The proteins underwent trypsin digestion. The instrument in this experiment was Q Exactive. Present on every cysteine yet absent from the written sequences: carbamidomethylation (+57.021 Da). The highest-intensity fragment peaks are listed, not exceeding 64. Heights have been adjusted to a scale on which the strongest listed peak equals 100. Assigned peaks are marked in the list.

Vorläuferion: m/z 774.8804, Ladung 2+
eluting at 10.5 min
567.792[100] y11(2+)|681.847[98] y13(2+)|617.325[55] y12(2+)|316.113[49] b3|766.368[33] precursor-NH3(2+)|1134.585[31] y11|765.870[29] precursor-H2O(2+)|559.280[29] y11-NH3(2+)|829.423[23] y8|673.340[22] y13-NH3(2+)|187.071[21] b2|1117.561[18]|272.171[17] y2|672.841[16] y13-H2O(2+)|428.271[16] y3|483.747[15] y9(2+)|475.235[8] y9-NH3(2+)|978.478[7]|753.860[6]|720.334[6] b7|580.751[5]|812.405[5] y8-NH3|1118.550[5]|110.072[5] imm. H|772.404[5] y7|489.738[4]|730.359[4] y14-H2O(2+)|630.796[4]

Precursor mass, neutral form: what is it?
1547.746 Da. Working: subtract the proton mass 1.00728 from the m/z, then multiply by 2.

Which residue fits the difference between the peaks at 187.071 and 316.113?
For a gap of 129.042, the match is glutamate (E), with residue mass 129.043.

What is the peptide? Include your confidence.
{"ADEVPAHGAGSERPR": 0.99}

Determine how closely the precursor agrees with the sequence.
Using the theoretical m/z of 774.8793, one obtains an error of +1.4 ppm.

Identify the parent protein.
NADH-quinone oxidoreductase subunit I (nuoI, Q0RRW0), residues 206 to 220.

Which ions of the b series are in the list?
b2, b3 and b7.

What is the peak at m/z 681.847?
m/z 681.847 is identified as y13(2+), representing the last 13 residues (EVPAHGAGSERPR), charge 2+.